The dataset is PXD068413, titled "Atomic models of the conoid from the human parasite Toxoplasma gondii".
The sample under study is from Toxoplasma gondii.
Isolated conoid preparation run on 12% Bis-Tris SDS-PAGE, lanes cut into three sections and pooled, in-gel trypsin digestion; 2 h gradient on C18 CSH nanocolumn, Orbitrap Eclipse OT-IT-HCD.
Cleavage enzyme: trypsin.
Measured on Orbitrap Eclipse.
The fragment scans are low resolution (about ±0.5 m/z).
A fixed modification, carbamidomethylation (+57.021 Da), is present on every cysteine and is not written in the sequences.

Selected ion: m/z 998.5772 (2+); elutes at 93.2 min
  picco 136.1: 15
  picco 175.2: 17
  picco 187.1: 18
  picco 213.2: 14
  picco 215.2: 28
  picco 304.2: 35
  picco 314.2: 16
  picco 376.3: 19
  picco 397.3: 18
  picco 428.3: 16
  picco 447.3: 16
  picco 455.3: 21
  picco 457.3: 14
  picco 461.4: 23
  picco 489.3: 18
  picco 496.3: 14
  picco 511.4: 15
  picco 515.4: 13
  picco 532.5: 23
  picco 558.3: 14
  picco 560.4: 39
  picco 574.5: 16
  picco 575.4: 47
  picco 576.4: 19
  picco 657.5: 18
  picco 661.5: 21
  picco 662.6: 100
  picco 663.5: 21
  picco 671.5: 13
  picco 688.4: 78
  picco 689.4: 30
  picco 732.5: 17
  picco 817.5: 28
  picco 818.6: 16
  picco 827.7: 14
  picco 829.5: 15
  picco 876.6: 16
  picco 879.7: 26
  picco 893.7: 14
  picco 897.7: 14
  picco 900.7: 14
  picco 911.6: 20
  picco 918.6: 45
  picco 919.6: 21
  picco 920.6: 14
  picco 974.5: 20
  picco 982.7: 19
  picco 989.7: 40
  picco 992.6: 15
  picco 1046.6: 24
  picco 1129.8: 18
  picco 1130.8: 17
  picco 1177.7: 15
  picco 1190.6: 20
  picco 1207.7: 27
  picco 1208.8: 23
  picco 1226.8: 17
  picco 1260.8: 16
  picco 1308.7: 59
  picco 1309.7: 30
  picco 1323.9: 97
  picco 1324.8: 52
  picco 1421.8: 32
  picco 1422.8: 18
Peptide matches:
1. VLYLALPPHIFAPAAAGFK	99%
Modified residues: none; Chemical formula: C100H150N22O21; Precursor error: +2.6 ppm; Bonds covered: 11 of 18; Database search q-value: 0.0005; Protein match: Glucose-6-phosphate 1-dehydrogenase (TGME49_294200, A0A125YWK7); Position in protein: 172-190; Taxon: Toxoplasma gondii; Precursor neutral mass: 1995.140 Da; Stretches of unproven order: V1-L2, P13-K19
Fragment annotation:
ion	m/z
imm Y	136.1
b2	213.2
b3	376.3
a4	461.4
b4	489.3
a5	532.5
b5	560.4
y7	661.5
y13^2	662.6
y8	732.5
y9	879.7
parent-18^2	989.7
y10	992.6
y11	1129.8
y12	1226.8
y13	1323.9
y13+i	1324.8